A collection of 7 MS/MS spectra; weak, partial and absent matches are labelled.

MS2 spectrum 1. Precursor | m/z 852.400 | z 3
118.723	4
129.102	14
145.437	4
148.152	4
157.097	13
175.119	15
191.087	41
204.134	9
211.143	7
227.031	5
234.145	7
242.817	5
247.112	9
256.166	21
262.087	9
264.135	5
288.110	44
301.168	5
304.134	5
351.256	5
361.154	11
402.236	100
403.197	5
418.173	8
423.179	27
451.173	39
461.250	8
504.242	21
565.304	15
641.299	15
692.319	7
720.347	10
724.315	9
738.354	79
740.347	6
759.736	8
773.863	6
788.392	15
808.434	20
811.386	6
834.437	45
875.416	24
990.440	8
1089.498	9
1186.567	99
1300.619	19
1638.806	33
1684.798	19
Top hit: none found

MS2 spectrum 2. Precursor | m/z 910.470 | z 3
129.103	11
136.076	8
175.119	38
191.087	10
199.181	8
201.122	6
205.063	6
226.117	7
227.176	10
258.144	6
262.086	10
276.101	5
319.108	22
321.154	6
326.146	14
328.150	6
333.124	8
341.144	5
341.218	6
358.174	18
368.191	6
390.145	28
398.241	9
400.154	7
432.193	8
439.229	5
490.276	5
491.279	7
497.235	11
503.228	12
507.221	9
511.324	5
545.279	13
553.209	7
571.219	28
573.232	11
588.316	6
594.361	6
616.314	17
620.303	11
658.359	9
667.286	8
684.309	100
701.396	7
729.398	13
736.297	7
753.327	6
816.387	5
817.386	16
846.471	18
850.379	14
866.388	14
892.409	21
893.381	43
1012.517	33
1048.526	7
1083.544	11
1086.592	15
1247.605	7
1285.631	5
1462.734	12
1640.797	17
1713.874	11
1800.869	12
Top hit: unidentified

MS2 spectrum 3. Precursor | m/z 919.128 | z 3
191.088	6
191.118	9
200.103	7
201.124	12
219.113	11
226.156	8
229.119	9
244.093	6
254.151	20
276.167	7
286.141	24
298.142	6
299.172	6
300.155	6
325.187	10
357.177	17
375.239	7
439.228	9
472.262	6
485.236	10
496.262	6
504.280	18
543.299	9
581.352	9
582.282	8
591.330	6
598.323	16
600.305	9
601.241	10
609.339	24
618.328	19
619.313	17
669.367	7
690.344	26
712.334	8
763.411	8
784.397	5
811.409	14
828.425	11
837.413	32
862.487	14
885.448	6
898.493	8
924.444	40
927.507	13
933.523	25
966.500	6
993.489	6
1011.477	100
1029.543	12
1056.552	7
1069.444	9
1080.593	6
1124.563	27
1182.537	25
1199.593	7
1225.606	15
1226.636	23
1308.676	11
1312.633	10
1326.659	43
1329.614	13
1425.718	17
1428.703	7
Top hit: GEVAQLADTVNTMVTTLSSFADEVTR (0.90)
Annotation: 276.167 (y2), 375.239 (y3), 504.280 (y4), 619.313 (y5), 690.344 (y6), 837.413 (y7), 924.444 (y8), 1011.477 (y9), 1124.563 (y10), 1225.606 (y11), 1326.659 (y12), 1425.718 (y13), 286.141 (b3), 357.177 (b4), 485.236 (b5), 598.323 (b6), 669.367 (b7), 784.397 (b8), 885.448 (b9), 1199.593 (b12), 966.500 (b10-H2O), 1312.633 (b13-H2O), 191.118 (internal FA-CO), 200.103 (internal AQ), 201.124 (internal TV), 219.113 (internal FA), 229.119 (internal EV), 299.172 (internal VAQ), 300.155 (internal EVA)

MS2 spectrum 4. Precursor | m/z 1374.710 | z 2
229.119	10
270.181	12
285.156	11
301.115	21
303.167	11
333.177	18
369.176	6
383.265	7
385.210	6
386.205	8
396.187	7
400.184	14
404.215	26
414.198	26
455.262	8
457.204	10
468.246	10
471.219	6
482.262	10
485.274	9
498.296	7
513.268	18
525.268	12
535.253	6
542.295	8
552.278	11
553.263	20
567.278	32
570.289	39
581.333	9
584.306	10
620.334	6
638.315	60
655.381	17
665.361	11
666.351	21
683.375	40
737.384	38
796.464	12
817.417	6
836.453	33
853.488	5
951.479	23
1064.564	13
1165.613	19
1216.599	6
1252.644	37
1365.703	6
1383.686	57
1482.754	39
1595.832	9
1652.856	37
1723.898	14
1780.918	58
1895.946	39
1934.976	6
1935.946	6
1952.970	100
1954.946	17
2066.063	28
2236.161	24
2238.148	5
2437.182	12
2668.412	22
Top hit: none found

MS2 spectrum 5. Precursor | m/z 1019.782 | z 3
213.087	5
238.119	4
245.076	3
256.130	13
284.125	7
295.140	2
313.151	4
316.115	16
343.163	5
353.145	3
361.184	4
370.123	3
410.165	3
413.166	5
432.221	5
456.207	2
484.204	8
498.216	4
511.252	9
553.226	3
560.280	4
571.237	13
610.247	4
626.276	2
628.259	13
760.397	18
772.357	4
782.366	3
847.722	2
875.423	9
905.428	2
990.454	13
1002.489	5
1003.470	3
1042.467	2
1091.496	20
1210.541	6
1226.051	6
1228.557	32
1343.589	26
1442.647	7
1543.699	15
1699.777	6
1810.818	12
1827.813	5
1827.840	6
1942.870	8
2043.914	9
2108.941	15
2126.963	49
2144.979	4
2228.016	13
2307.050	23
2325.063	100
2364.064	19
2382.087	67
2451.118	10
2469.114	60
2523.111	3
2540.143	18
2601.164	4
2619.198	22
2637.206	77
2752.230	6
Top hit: unknown

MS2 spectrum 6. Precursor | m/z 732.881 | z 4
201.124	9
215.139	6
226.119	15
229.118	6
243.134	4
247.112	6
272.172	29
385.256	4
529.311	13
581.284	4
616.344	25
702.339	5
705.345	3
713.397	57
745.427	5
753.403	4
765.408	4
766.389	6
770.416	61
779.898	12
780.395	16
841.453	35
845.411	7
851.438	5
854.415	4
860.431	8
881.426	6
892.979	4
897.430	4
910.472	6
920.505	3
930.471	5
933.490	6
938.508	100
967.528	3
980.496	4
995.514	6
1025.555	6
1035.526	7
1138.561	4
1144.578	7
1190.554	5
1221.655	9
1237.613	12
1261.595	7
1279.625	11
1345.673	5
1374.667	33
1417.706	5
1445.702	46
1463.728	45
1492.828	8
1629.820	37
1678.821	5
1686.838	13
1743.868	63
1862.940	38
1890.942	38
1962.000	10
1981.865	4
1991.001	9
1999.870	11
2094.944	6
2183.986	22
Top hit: LAATTDEIDHAVHALAGGFVPAGPSGSPLR as its M+1 isotope (0.90)
Annotation: 385.256 (y3), 529.311 (y5), 616.344 (y6), 713.397 (y7), 770.416 (y8), 841.453 (y9), 938.508 (y10), 702.339 (b7), 1237.613 (b12), 1374.667 (b13), 1445.702 (b14), 779.898 (b15++), 1629.820 (b16), 1686.838 (b17), 1743.868 (b18), 1890.942 (b19), 995.514 (b20++), 920.505 (y10-H2O), 1417.706 (a14), 1862.940 (a19), 201.124 (internal ID-CO), 215.139 (internal EI-CO), 226.119 (internal PAG), 229.118 (internal ID), 243.134 (internal EI), 780.395 (b15++ iso1)

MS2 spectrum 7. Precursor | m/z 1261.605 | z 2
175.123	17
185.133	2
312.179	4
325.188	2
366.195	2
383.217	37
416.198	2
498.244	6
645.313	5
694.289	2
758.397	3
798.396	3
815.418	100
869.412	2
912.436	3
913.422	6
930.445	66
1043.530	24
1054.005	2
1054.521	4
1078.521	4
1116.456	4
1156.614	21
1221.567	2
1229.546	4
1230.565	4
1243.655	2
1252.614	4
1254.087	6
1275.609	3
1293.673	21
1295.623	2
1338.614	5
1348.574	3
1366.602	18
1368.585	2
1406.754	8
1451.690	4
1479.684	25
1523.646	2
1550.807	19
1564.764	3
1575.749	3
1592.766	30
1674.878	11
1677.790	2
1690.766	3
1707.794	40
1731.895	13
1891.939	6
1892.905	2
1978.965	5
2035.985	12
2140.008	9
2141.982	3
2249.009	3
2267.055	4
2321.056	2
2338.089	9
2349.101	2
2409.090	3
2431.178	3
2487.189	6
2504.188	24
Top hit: LAAC[Carbamidomethyl]AGSC[Carbamidomethyl]GPGNLHLINGLFDAHR as its M+1 isotope (0.90)
Annotation: 312.179 (y2), 383.217 (y3), 498.244 (y4), 645.313 (y5), 758.397 (y6), 815.418 (y7), 416.198 (b4), 1116.456 (b12), 1229.546 (b13), 1366.602 (b14), 1479.684 (b15), 1592.766 (b16), 798.396 (y7-NH3), 912.436 (y8-NH3), 1575.749 (b16-NH3), 930.445 (b19-NH3++), 1338.614 (a14), 1451.690 (a15), 1252.614 (parent-NH3++)

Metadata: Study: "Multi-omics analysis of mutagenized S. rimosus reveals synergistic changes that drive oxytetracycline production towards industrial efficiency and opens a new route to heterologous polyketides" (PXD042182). Sample: Streptomyces rimosus subsp. rimosus. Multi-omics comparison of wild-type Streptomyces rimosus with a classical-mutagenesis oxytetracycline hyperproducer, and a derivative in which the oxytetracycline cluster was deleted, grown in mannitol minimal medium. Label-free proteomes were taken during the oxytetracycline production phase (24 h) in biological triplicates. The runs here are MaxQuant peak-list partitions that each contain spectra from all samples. Digestion: trypsin. Note that the instrument was Q Exactive HF. Fragment peaks have been charge-reduced to 1+ wherever their charge could be determined.